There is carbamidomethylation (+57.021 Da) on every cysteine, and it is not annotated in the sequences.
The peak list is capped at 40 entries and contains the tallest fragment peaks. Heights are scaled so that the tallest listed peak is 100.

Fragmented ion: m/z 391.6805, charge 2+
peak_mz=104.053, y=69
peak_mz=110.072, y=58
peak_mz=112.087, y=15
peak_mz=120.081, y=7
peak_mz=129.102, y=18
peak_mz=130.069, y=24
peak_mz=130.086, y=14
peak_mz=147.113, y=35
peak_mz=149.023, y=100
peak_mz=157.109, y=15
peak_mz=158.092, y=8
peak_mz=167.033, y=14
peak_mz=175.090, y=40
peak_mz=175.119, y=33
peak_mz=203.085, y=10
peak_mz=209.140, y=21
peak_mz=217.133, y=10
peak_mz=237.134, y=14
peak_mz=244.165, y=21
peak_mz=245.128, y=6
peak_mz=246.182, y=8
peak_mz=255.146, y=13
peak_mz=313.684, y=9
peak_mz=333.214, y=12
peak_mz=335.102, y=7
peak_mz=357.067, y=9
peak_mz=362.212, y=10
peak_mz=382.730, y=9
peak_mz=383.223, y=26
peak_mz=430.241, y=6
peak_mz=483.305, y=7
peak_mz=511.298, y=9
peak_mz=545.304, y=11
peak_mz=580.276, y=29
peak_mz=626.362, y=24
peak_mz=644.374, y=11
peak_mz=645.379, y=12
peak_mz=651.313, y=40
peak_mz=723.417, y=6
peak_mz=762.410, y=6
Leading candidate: MASCSVK - 99%
PTMs: only the fixed ones
Chemical formula: C30H55N9O11S2
Precursor mass error: +0.3 ppm
Cleavages seen: 5 of 6
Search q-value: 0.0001
Observed mass: 781.346 Da
Residues whose order the peaks leave open: S3-C4
Peak annotations: 147.113 = y1 | 246.182 = y2 | 333.214 = y3 | 580.276 = y5 | 651.313 = y6 | 203.085 = b2 | 129.102 = y1-H2O | 130.086 = y1-NH3 | 175.090 = a2 | 335.102 = SCS internal | 104.053 = immonium M

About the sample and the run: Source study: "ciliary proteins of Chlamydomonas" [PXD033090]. Organism of origin: Chlamydomonas reinhardtii. Proteins were cut into peptides with trypsin. Tandem mass spectra were obtained on Q Exactive HF by means of HCD fragmentation.